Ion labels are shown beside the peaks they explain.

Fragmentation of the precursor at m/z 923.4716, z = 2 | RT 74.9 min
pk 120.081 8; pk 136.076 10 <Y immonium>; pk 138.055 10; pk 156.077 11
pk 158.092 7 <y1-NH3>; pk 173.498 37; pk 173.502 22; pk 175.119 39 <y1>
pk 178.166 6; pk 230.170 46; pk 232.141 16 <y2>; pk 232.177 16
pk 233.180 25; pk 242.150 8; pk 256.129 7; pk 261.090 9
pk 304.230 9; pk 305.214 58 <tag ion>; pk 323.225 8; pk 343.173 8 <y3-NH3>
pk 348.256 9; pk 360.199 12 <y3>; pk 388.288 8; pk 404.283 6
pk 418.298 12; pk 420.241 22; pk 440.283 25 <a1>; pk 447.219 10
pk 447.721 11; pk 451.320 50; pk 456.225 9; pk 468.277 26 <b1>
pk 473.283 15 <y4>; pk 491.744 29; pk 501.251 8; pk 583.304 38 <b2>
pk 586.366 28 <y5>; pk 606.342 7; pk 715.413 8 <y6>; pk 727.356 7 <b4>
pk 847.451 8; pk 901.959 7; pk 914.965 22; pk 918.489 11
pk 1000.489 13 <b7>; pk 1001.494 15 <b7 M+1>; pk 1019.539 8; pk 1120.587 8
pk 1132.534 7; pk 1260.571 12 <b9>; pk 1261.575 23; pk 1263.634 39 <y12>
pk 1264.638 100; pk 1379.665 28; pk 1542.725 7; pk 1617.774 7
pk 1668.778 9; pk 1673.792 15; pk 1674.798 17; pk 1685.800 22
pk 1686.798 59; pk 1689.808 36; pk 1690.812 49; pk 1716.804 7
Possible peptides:
1. [TMTpro]-YDGSTTAMEILQGR - 99%
PTMs: a TMTpro tag on the N-terminus; Formula: C72[13C]7H129N19[15N]2O27S; Theoretical neutral mass: 1844.9263 Da; Precursor mass error: +1.3 ppm; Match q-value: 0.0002; Observed mass: 1844.929 Da; Stretches of unproven order: G3-S4, T5-A7

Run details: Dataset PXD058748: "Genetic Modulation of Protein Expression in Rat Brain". The analysed material came from Rattus norvegicus. The sample: material: whole brain. The enzyme used for digestion was trypsin. MS2 spectra: HCD, acquired on Orbitrap Fusion.